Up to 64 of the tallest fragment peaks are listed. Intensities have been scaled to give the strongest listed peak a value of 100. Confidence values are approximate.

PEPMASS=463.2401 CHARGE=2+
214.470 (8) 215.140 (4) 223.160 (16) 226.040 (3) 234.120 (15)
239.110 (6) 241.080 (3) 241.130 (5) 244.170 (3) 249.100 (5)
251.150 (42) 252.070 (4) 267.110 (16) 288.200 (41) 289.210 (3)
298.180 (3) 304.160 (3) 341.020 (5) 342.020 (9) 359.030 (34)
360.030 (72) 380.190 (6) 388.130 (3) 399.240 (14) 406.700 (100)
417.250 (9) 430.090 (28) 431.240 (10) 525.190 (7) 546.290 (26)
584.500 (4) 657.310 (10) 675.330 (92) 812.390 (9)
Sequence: IHEEEIR
Conf.: 0.90
Alternatives: LHEEELR, probability 0.10
Modified residues: none | Calculated monoisotopic mass: 924.4665 Da | Precursor mass error: -0.9 ppm | Intensity explained: 61% | Backbone bonds with an ion: 5 of 6 | Neutral mass: 924.466 Da | Order not shown by the fragments: I6-R7
Peak assignments, taking the likeliest candidate: 288.200 [y2] | 417.250 [y3] | 546.290 [y4] | 675.330 [y5] | 812.390 [y6] | 406.700 [y6^2+] | 251.150 [b2] | 380.190 [b3] | 399.240 [y3-H2O] | 657.310 [y5-H2O] | 249.100 [HE-H2O internal] | 267.110 [HE internal] | 525.190 [HEEE internal]

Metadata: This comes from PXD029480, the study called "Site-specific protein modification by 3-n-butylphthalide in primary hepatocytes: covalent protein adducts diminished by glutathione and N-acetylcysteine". The sample comes from Rattus norvegicus. The sample was digested using trypsin. Instrument for these spectra: Q Exactive HF-X.